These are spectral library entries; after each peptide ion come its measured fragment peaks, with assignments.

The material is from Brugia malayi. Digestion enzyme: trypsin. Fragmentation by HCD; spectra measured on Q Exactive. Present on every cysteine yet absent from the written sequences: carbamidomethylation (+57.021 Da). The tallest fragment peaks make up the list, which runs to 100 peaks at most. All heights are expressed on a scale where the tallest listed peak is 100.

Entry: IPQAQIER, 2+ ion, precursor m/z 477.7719
-----
* m/z 101.07, intensità 10 immonium Q
* m/z 102.05, intensità 9 immonium E
* m/z 103.05, intensità 7
* m/z 110.07, intensità 11
* m/z 112.09, intensità 7 immonium R-NH3
* m/z 115.09, intensità 24
* m/z 116.07, intensità 6
* m/z 120.08, intensità 100
* m/z 126.05, intensità 7
* m/z 129.07, intensità 12
* m/z 129.10, intensità 10
* m/z 130.09, intensità 7
* m/z 136.08, intensità 20
* m/z 141.10, intensità 3
* m/z 143.08, intensità 9
* m/z 147.11, intensità 9
* m/z 154.10, intensità 3
* m/z 155.08, intensità 7
* m/z 157.06, intensità 4
* m/z 158.09, intensità 9 y1-NH3
* m/z 159.09, intensità 4
* m/z 159.11, intensità 17
* m/z 162.09, intensità 8
* m/z 166.09, intensità 4
* m/z 171.08, intensità 9
* m/z 172.11, intensità 3
* m/z 173.13, intensità 3
* m/z 175.12, intensità 35 y1
* m/z 181.10, intensità 6
* m/z 182.09, intensità 3
* m/z 183.08, intensità 6
* m/z 183.11, intensità 3
* m/z 183.15, intensità 5 a2
* m/z 185.10, intensità 4
* m/z 188.10, intensità 8
* m/z 189.09, intensità 4
* m/z 197.13, intensità 7
* m/z 198.12, intensità 8
* m/z 200.10, intensità 15
* m/z 207.11, intensità 16
* m/z 209.09, intensità 4
* m/z 211.14, intensità 5 b2
* m/z 214.15, intensità 3
* m/z 216.10, intensità 4
* m/z 217.08, intensità 7
* m/z 226.12, intensità 23
* m/z 229.13, intensità 4
* m/z 235.11, intensità 5
* m/z 243.13, intensità 3
* m/z 244.13, intensità 3
* m/z 247.58, intensità 3
* m/z 251.59, intensità 5
* m/z 262.14, intensità 7
* m/z 263.14, intensità 100
* m/z 269.12, intensità 5
* m/z 279.10, intensità 3
* m/z 287.13, intensità 4 y2-NH3
* m/z 288.20, intensità 3
* m/z 297.15, intensità 5 PQA internal
* m/z 300.16, intensità 5
* m/z 303.14, intensità 8
* m/z 304.16, intensità 6 y2
* m/z 310.15, intensità 3
* m/z 311.13, intensità 11
* m/z 312.48, intensità 3
* m/z 320.12, intensità 4
* m/z 320.17, intensità 4
* m/z 328.16, intensità 5 QAQ internal
* m/z 328.63, intensità 22
* m/z 337.09, intensità 6
* m/z 346.10, intensità 3
* m/z 346.12, intensità 4
* m/z 347.83, intensità 6
* m/z 348.17, intensità 50
* m/z 348.50, intensità 24
* m/z 348.83, intensità 10
* m/z 359.24, intensità 4
* m/z 362.16, intensità 5
* m/z 362.84, intensità 6
* m/z 363.18, intensità 5
* m/z 363.51, intensità 4
* m/z 363.70, intensità 7 y6-H2O(2+)
* m/z 375.22, intensità 4
* m/z 400.22, intensità 4 y3-NH3
* m/z 412.72, intensità 9 y7-NH3(2+)
* m/z 417.24, intensità 8 y3
* m/z 421.23, intensità 80 y7(2+)
* m/z 425.21, intensità 3 PQAQ internal
* m/z 433.15, intensità 3
* m/z 460.22, intensità 7
* m/z 504.27, intensità 3
* m/z 528.28, intensità 4 y4-NH3
* m/z 545.30, intensità 7 y4
* m/z 616.34, intensità 47 y5
* m/z 720.34, intensità 18
* m/z 727.37, intensità 14 y6-NH3
* m/z 744.40, intensità 37 y6
* m/z 767.34, intensità 3
* m/z 807.37, intensità 14
* m/z 841.45, intensità 17 y7
-----
Reliability: 99%

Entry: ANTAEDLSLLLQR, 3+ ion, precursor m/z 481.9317
-----
* m/z 101.07, intensità 12 immonium Q
* m/z 102.05, intensità 17 immonium E
* m/z 103.05, intensità 10
* m/z 104.05, intensità 6
* m/z 110.07, intensità 27
* m/z 112.09, intensità 8 immonium R-NH3
* m/z 113.07, intensità 6
* m/z 115.09, intensità 8
* m/z 116.07, intensità 12
* m/z 120.08, intensità 100
* m/z 128.11, intensità 6
* m/z 129.07, intensità 8
* m/z 129.10, intensità 21
* m/z 130.06, intensità 8
* m/z 130.09, intensità 11
* m/z 130.10, intensità 6
* m/z 131.12, intensità 8
* m/z 136.08, intensità 41
* m/z 141.07, intensità 23
* m/z 141.10, intensità 7
* m/z 143.12, intensità 12
* m/z 145.10, intensità 13
* m/z 147.11, intensità 11
* m/z 154.06, intensità 7
* m/z 155.08, intensità 12
* m/z 157.13, intensità 10
* m/z 158.09, intensità 23 a2
* m/z 159.09, intensità 5
* m/z 169.06, intensità 12 b2-NH3
* m/z 169.13, intensità 6
* m/z 173.09, intensità 19
* m/z 173.13, intensità 34
* m/z 175.12, intensità 70 y1
* m/z 177.12, intensità 8
* m/z 182.08, intensità 7
* m/z 183.11, intensità 12
* m/z 185.16, intensità 5
* m/z 186.09, intensità 16 b2
* m/z 187.07, intensità 6
* m/z 187.14, intensità 7
* m/z 197.13, intensità 11
* m/z 198.09, intensità 8
* m/z 199.11, intensità 7
* m/z 199.18, intensità 25
* m/z 201.09, intensità 8
* m/z 201.12, intensità 72
* m/z 214.12, intensità 5
* m/z 215.14, intensità 9
* m/z 216.10, intensità 10
* m/z 219.15, intensità 5
* m/z 224.10, intensità 8
* m/z 225.12, intensità 6
* m/z 226.12, intensità 9
* m/z 227.10, intensità 6
* m/z 227.17, intensità 14
* m/z 229.12, intensità 40
* m/z 233.16, intensità 13
* m/z 235.11, intensità 8
* m/z 241.13, intensità 7
* m/z 242.11, intensità 7
* m/z 242.15, intensità 12
* m/z 245.08, intensità 9
* m/z 252.10, intensità 13
* m/z 258.14, intensità 6
* m/z 263.10, intensità 9
* m/z 268.14, intensità 10
* m/z 269.12, intensità 28 b3-H2O
* m/z 270.14, intensità 5
* m/z 271.18, intensità 10
* m/z 286.15, intensità 16 y2-NH3
* m/z 287.13, intensità 12 b3
* m/z 288.20, intensità 6
* m/z 300.15, intensità 9
* m/z 303.18, intensità 29 y2
* m/z 314.21, intensità 6 LSL internal
* m/z 316.11, intensità 8 AED internal
* m/z 340.16, intensità 5 b4-H2O
* m/z 342.20, intensità 5
* m/z 358.17, intensità 5 b4
* m/z 382.21, intensità 5
* m/z 399.15, intensità 7
* m/z 416.26, intensità 66 y3
* m/z 419.23, intensità 5
* m/z 435.27, intensità 20
* m/z 529.34, intensità 69 y4
* m/z 531.34, intensità 17
* m/z 550.30, intensità 12
* m/z 572.46, intensità 5
* m/z 584.23, intensità 5 b6-H2O
* m/z 621.33, intensità 19 y11-NH3(2+)
* m/z 642.43, intensità 24 y5
* m/z 729.46, intensità 19 y6
* m/z 731.46, intensità 10
* m/z 734.42, intensità 40
* m/z 784.34, intensità 7 b8-H2O
* m/z 785.33, intensità 6 b8-NH3
* m/z 833.48, intensità 6
* m/z 864.46, intensità 7
* m/z 957.57, intensità 6 y8
* m/z 1105.63, intensità 5
-----
Reliability: 99%

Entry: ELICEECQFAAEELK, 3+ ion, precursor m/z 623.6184
-----
* m/z 101.07, intensità 13 immonium Q
* m/z 102.05, intensità 30 a1
* m/z 103.05, intensità 8
* m/z 110.07, intensità 4
* m/z 115.09, intensità 10 AA-CO internal
* m/z 116.02, intensità 17
* m/z 120.08, intensità 100 immonium F
* m/z 129.07, intensità 16
* m/z 129.10, intensità 27 y1-H2O
* m/z 130.05, intensità 7
* m/z 130.09, intensità 20 y1-NH3
* m/z 131.12, intensità 7
* m/z 133.04, intensità 51 immonium C(cam)
* m/z 136.08, intensità 16
* m/z 141.07, intensità 3
* m/z 143.08, intensità 16 AA internal
* m/z 144.01, intensità 5
* m/z 147.11, intensità 25 y1
* m/z 153.07, intensità 4
* m/z 155.08, intensità 4
* m/z 159.09, intensità 3
* m/z 161.04, intensità 5
* m/z 171.08, intensità 5
* m/z 173.09, intensità 11 AE-CO internal
* m/z 175.12, intensità 4
* m/z 178.06, intensità 11
* m/z 179.05, intensità 3
* m/z 181.06, intensità 10
* m/z 183.11, intensità 6
* m/z 183.15, intensità 3
* m/z 191.12, intensità 7 FA-CO internal
* m/z 197.13, intensità 17
* m/z 198.09, intensità 5
* m/z 199.05, intensità 5
* m/z 199.07, intensità 13
* m/z 199.18, intensità 4
* m/z 201.09, intensità 26 AE internal
* m/z 213.12, intensità 3
* m/z 215.14, intensità 43 a2
* m/z 219.11, intensità 9 FA internal
* m/z 225.12, intensità 10 b2-H2O
* m/z 227.05, intensità 3
* m/z 231.10, intensità 5 EE-CO internal
* m/z 231.11, intensità 7
* m/z 240.10, intensità 3
* m/z 241.08, intensità 16 EE-H2O internal
* m/z 242.19, intensità 4 y2-H2O
* m/z 243.13, intensità 26 b2
* m/z 244.07, intensità 6
* m/z 249.16, intensità 5
* m/z 257.09, intensità 3
* m/z 259.09, intensità 20 EE internal
* m/z 260.20, intensità 25 y2
* m/z 262.08, intensità 14 CE-CO internal
* m/z 272.07, intensità 11 CE-H2O internal
* m/z 272.12, intensità 8 AAE internal
* m/z 273.05, intensità 4
* m/z 274.12, intensità 10 IC internal
* m/z 289.10, intensità 12 CQ internal
* m/z 290.08, intensità 34 CE internal
* m/z 290.15, intensità 4 FAA internal
* m/z 310.21, intensità 6
* m/z 312.12, intensità 3 AEE-H2O internal
* m/z 312.15, intensità 4
* m/z 330.13, intensità 16 AEE internal
* m/z 330.14, intensità 5
* m/z 338.21, intensità 9 b3-H2O
* m/z 354.16, intensità 3 EEL-H2O internal
* m/z 356.22, intensità 7 b3
* m/z 371.23, intensità 14 y3-H2O
* m/z 372.17, intensità 3 EEL internal
* m/z 383.10, intensità 3
* m/z 389.24, intensità 7 y3
* m/z 391.14, intensità 3
* m/z 400.13, intensità 5 ECQ-H2O internal
* m/z 401.11, intensità 14 CEE-H2O internal
* m/z 401.16, intensità 9
* m/z 403.16, intensità 8 ICE internal
* m/z 404.21, intensità 3 y7(2+)
* m/z 407.23, intensità 5
* m/z 418.14, intensità 4 ECQ internal
* m/z 419.12, intensità 27 CEE internal
* m/z 488.14, intensità 3
* m/z 498.24, intensità 3 b4-H2O
* m/z 500.27, intensità 5 y4-H2O
* m/z 516.25, intensità 5 b4
* m/z 518.28, intensità 11 y4
* m/z 532.21, intensità 7 ICEE internal
* m/z 579.15, intensità 3 CEEC internal
* m/z 589.32, intensità 35 y5
* m/z 627.38, intensità 4
* m/z 645.29, intensità 5 b5
* m/z 660.35, intensità 51 y6
* m/z 756.32, intensità 4 b6-H2O
* m/z 774.33, intensità 6 b6
* m/z 807.42, intensità 30 y7
* m/z 918.45, intensità 7 y8-NH3
* m/z 935.47, intensità 5 y8
* m/z 971.53, intensità 4
* m/z 1062.42, intensità 6 b8
-----
Reliability: 99%

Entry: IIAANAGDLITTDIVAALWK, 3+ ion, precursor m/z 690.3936
-----
* m/z 102.05, intensità 8
* m/z 110.07, intensità 16
* m/z 115.09, intensità 9 AA-CO internal
* m/z 120.08, intensità 41
* m/z 129.10, intensità 12 y1-H2O
* m/z 130.06, intensità 8
* m/z 130.09, intensità 26 y1-NH3
* m/z 132.08, intensità 10
* m/z 136.08, intensità 21
* m/z 141.07, intensità 13
* m/z 141.10, intensità 12
* m/z 143.08, intensità 12 AA internal
* m/z 143.12, intensità 10 VA-CO internal
* m/z 147.11, intensità 26 y1
* m/z 157.10, intensità 6
* m/z 157.13, intensità 9 IA-CO internal
* m/z 158.09, intensità 14 AN-CO internal
* m/z 159.09, intensità 58 immonium W
* m/z 159.11, intensità 6
* m/z 170.06, intensità 8
* m/z 171.11, intensità 28 VA internal
* m/z 175.11, intensità 7
* m/z 183.11, intensità 8
* m/z 183.15, intensità 8
* m/z 185.09, intensità 17
* m/z 185.13, intensità 8 IA internal
* m/z 185.16, intensità 8 IV-CO internal
* m/z 186.09, intensità 23 AN internal
* m/z 197.13, intensità 9 IT-H2O internal
* m/z 199.18, intensità 100 a2
* m/z 201.12, intensità 22 DL-CO internal
* m/z 211.14, intensità 8
* m/z 213.16, intensità 9 IV internal
* m/z 215.14, intensità 12 IT internal
* m/z 217.08, intensità 9 TD internal
* m/z 227.17, intensità 58 b2
* m/z 229.12, intensità 13 DL internal
* m/z 242.15, intensità 26 VAA internal
* m/z 244.09, intensità 16 AGD internal
* m/z 254.15, intensità 7
* m/z 256.16, intensità 13 IAA internal
* m/z 257.12, intensità 24 AAN internal
* m/z 286.14, intensità 8 GDL internal
* m/z 288.17, intensità 9
* m/z 297.12, intensità 9
* m/z 298.15, intensità 6
* m/z 298.21, intensità 21 b3
* m/z 300.12, intensità 16 TTD-H2O internal
* m/z 300.17, intensità 6 LW internal
* m/z 312.15, intensità 6 TDI-H2O internal
* m/z 318.13, intensità 19 TTD internal
* m/z 325.19, intensità 11
* m/z 327.24, intensità 9
* m/z 328.16, intensità 10 AANA internal
* m/z 328.18, intensità 10 DIV internal
* m/z 330.16, intensità 10 TDI internal
* m/z 333.19, intensità 45 y2
* m/z 341.11, intensità 6
* m/z 355.23, intensità 10 IVAA internal
* m/z 357.17, intensità 7 AGDL internal
* m/z 358.13, intensità 12 NAGD internal
* m/z 369.25, intensità 8 b4
* m/z 370.21, intensità 10 IAAN internal
* m/z 395.19, intensità 6
* m/z 399.22, intensità 8 GDLI internal
* m/z 403.22, intensità 7
* m/z 412.14, intensità 12
* m/z 429.17, intensità 7
* m/z 431.21, intensità 8 ITTD internal
* m/z 438.27, intensità 8
* m/z 441.24, intensità 7
* m/z 446.27, intensità 22 y3
* m/z 466.26, intensità 7 b5-NH3
* m/z 470.26, intensità 14
* m/z 471.22, intensità 7
* m/z 483.18, intensità 10
* m/z 483.29, intensità 8 b5
* m/z 500.21, intensità 10
* m/z 517.31, intensità 22 y4
* m/z 537.30, intensità 7 b6-NH3
* m/z 554.33, intensità 8 b6
* m/z 571.31, intensità 7
* m/z 588.35, intensità 33 y5
* m/z 596.26, intensità 8
* m/z 613.29, intensità 6
* m/z 636.33, intensità 6
* m/z 672.35, intensità 7
* m/z 687.41, intensità 52 y6
* m/z 709.35, intensità 20 b8-NH3
* m/z 726.37, intensità 31 b8
* m/z 800.50, intensità 16 y7
* m/z 822.43, intensità 17 b9-NH3
* m/z 839.46, intensità 18 b9
* m/z 915.53, intensità 32 y8
* m/z 952.54, intensità 8 b10
* m/z 1009.97, intensità 6
* m/z 1016.57, intensità 19 y9
* m/z 1081.59, intensità 8
* m/z 1117.62, intensità 40 y10
* m/z 1269.65, intensità 8 b13
-----
Reliability: 99%

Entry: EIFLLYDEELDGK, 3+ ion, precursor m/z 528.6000
-----
* m/z 101.07, intensità 3
* m/z 101.11, intensità 2 immonium K
* m/z 102.05, intensità 16 a1
* m/z 103.05, intensità 5
* m/z 104.05, intensità 3
* m/z 110.07, intensità 7
* m/z 119.05, intensità 12
* m/z 120.08, intensità 85 immonium F
* m/z 129.07, intensità 9
* m/z 129.10, intensità 28 y1-H2O
* m/z 130.05, intensità 3
* m/z 130.06, intensità 5
* m/z 130.09, intensità 10 y1-NH3
* m/z 132.08, intensità 2
* m/z 136.07, intensità 2
* m/z 136.08, intensità 100 immonium Y
* m/z 141.10, intensità 4
* m/z 143.12, intensità 3
* m/z 147.04, intensità 2
* m/z 147.11, intensità 11 y1
* m/z 155.08, intensità 2
* m/z 157.13, intensità 2
* m/z 158.09, intensità 2
* m/z 159.09, intensità 4
* m/z 165.05, intensità 2
* m/z 169.10, intensità 3
* m/z 170.12, intensità 5
* m/z 171.11, intensità 3
* m/z 173.13, intensità 5
* m/z 175.12, intensità 5
* m/z 181.06, intensità 3
* m/z 183.11, intensità 2
* m/z 183.15, intensità 8
* m/z 185.05, intensità 2
* m/z 185.16, intensità 3
* m/z 186.12, intensità 9 y2-H2O
* m/z 187.11, intensità 4 y2-NH3
* m/z 187.14, intensità 3
* m/z 195.08, intensità 2
* m/z 197.13, intensità 18
* m/z 199.11, intensità 2
* m/z 199.18, intensità 6 LL-CO internal
* m/z 201.12, intensità 5 LD-CO internal
* m/z 204.13, intensità 33 y2
* m/z 207.11, intensità 2
* m/z 211.14, intensità 4
* m/z 213.16, intensità 2
* m/z 215.13, intensità 2
* m/z 215.14, intensità 44 a2
* m/z 217.08, intensità 12 DE-CO internal
* m/z 225.12, intensità 9 b2-H2O
* m/z 227.17, intensità 4 LL internal
* m/z 229.12, intensità 3 LD internal
* m/z 231.10, intensità 3 EE-CO internal
* m/z 233.09, intensità 3
* m/z 233.16, intensità 17 IF-CO internal
* m/z 235.11, intensità 3
* m/z 241.08, intensità 2 EE-H2O internal
* m/z 243.13, intensità 30 b2
* m/z 243.15, intensità 3
* m/z 244.16, intensità 2
* m/z 245.08, intensità 13 DE internal
* m/z 246.18, intensità 2
* m/z 249.16, intensità 6 LY-CO internal
* m/z 251.10, intensità 2 YD-CO internal
* m/z 259.09, intensità 3 EE internal
* m/z 261.16, intensità 13 IF internal
* m/z 277.15, intensità 2 LY internal
* m/z 279.10, intensità 6 YD internal
* m/z 282.18, intensità 2
* m/z 283.14, intensità 3
* m/z 283.20, intensità 2
* m/z 284.10, intensità 2
* m/z 286.14, intensità 3 LDG internal
* m/z 301.15, intensità 5 y3-H2O
* m/z 311.19, intensità 2
* m/z 319.16, intensità 19 y3
* m/z 356.11, intensità 2 DEE-H2O internal
* m/z 356.22, intensità 3
* m/z 361.20, intensità 9
* m/z 372.19, intensità 11 b3-H2O
* m/z 374.12, intensità 5 DEE internal
* m/z 374.24, intensità 4 IFL internal
* m/z 390.20, intensità 12 b3
* m/z 408.14, intensità 2 YDE internal
* m/z 414.23, intensità 3 y4-H2O
* m/z 432.24, intensità 8 y4
* m/z 457.28, intensità 3
* m/z 472.24, intensità 4
* m/z 475.29, intensità 3 a4
* m/z 485.27, intensità 3 b4-H2O
* m/z 503.28, intensità 5 b4
* m/z 543.27, intensità 3 y5-H2O
* m/z 561.29, intensità 7 y5
* m/z 662.30, intensità 2
* m/z 672.31, intensità 4 y6-H2O
* m/z 690.33, intensità 5 y6
* m/z 733.34, intensità 5
* m/z 805.35, intensità 8 y7
* m/z 846.42, intensità 2
-----
Reliability: 99%

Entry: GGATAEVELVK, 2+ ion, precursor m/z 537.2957
-----
* m/z 100.08, intensità 11
* m/z 101.07, intensità 27
* m/z 102.05, intensità 44 immonium E
* m/z 110.06, intensità 12
* m/z 110.07, intensità 33
* m/z 113.07, intensità 13
* m/z 115.05, intensità 31 b2
* m/z 120.08, intensità 25
* m/z 127.09, intensità 17
* m/z 129.07, intensità 14
* m/z 129.10, intensità 55 y1-H2O
* m/z 130.05, intensità 14
* m/z 130.09, intensità 58 y1-NH3
* m/z 136.08, intensità 16
* m/z 141.07, intensità 63
* m/z 143.08, intensità 7
* m/z 143.12, intensità 9
* m/z 145.06, intensità 14
* m/z 145.10, intensità 54
* m/z 147.11, intensità 87 y1
* m/z 155.08, intensità 35
* m/z 155.12, intensità 6
* m/z 158.09, intensità 6 a3
* m/z 159.08, intensità 6
* m/z 159.11, intensità 11
* m/z 171.08, intensità 9
* m/z 171.11, intensità 7
* m/z 172.11, intensità 7
* m/z 173.05, intensità 14
* m/z 173.09, intensità 69
* m/z 175.12, intensità 15
* m/z 183.08, intensità 7
* m/z 183.11, intensità 28
* m/z 184.11, intensità 6
* m/z 185.16, intensità 12
* m/z 186.09, intensità 41 b3
* m/z 187.07, intensità 11
* m/z 197.13, intensità 10
* m/z 198.09, intensità 7
* m/z 199.18, intensità 6
* m/z 201.09, intensità 44
* m/z 201.12, intensità 32
* m/z 211.11, intensità 24
* m/z 212.10, intensità 21 GAT-H2O internal
* m/z 215.14, intensità 16
* m/z 224.10, intensità 6
* m/z 225.12, intensità 7
* m/z 226.08, intensità 7
* m/z 226.12, intensità 7
* m/z 228.13, intensità 13
* m/z 228.17, intensità 6 y2-H2O
* m/z 229.12, intensità 60
* m/z 229.13, intensità 6
* m/z 230.11, intensità 8 GAT internal
* m/z 241.13, intensità 11
* m/z 242.11, intensità 11
* m/z 243.11, intensità 7
* m/z 243.13, intensità 21
* m/z 246.18, intensità 42 y2
* m/z 253.09, intensità 7
* m/z 255.14, intensità 7
* m/z 256.09, intensità 6
* m/z 259.14, intensità 6 a4
* m/z 263.14, intensità 6
* m/z 269.12, intensità 27 b4-H2O
* m/z 287.13, intensità 27 b4
* m/z 292.13, intensità 11
* m/z 295.14, intensità 7
* m/z 300.15, intensità 15 AEV internal
* m/z 302.10, intensità 17
* m/z 302.13, intensità 16 TAE internal
* m/z 312.17, intensità 12
* m/z 317.22, intensità 9
* m/z 339.16, intensità 9
* m/z 340.16, intensità 13 b5-H2O
* m/z 342.20, intensità 19 VEL internal
* m/z 358.16, intensità 20 EVE internal
* m/z 359.26, intensità 23 y3
* m/z 401.20, intensità 9 TAEV internal
* m/z 429.20, intensità 11 AEVE internal
* m/z 435.75, intensità 6 y8-H2O(2+)
* m/z 444.75, intensità 11 y8(2+)
* m/z 453.23, intensità 7
* m/z 469.20, intensità 12 b6-H2O
* m/z 470.29, intensità 8 y4-H2O
* m/z 471.24, intensità 8 EVEL internal
* m/z 471.27, intensità 15 y9-H2O(2+)
* m/z 488.31, intensità 23 y4
* m/z 499.78, intensità 7 y10-H2O(2+)
* m/z 519.28, intensità 7
* m/z 528.29, intensità 65 prec-H2O(2+)
* m/z 542.28, intensità 9
* m/z 544.34, intensità 9
* m/z 587.37, intensità 37 y5
* m/z 672.40, intensità 18
* m/z 698.41, intensità 9 y6-H2O
* m/z 716.42, intensità 79 y6
* m/z 771.47, intensità 14
* m/z 787.45, intensità 100 y7
* m/z 888.50, intensità 43 y8
-----
Reliability: 99%